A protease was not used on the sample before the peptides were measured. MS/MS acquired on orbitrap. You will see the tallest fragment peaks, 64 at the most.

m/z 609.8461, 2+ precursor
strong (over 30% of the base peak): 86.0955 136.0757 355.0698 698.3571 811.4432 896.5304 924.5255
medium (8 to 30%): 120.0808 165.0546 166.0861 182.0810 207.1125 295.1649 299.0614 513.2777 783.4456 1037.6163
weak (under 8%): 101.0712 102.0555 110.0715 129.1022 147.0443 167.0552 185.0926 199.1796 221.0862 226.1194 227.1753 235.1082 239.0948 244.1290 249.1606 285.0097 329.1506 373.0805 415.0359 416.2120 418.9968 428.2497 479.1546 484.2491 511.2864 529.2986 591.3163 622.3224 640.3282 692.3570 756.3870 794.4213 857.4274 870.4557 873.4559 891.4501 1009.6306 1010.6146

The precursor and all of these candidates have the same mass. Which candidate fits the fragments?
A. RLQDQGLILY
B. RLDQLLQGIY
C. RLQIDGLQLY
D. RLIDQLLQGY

Option: A; peptide: RLQDQGLILY.

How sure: 0.99
Ion assignments: 86.0955: L/I immonium, 101.0712: Q immonium, 136.0757: Y immonium, 182.0810: y1, 199.1796: internal LI-CO, 227.1753: internal LI, 295.1649: y2, 513.2777: b4, 698.3571: b6, 783.4456: a7, 794.4213: b7-NH3, 811.4432: b7, 896.5304: a8, 924.5255: b8, 1037.6163: b9